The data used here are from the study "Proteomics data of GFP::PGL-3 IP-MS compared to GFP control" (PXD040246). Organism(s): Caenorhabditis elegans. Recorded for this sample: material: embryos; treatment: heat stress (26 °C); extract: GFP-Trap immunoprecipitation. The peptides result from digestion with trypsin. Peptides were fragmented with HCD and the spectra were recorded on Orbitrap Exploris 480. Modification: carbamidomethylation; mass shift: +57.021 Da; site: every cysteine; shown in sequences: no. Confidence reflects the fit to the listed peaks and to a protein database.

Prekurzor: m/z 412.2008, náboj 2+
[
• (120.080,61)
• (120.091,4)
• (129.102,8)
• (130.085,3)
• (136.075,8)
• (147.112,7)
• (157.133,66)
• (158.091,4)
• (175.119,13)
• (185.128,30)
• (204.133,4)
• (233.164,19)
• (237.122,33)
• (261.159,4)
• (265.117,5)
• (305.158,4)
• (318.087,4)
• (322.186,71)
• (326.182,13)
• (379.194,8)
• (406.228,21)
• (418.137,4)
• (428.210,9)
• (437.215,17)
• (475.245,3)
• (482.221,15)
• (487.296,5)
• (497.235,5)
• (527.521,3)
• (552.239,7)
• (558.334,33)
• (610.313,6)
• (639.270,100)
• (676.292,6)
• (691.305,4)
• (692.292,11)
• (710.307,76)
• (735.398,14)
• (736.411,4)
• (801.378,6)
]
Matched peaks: y1 (175.12), y2 (322.19), y3 (437.22), y4 (552.24), y5 (639.27), y6 (710.31), b2 (185.13), y1-NH3 (158.09), y2-NH3 (305.16), y6-H2O (692.29), a2 (157.13), Imm-F (120.08)
Potential peptides:
  LASDDFR - likely, 80%
  IASDDFR - unlikely, 20%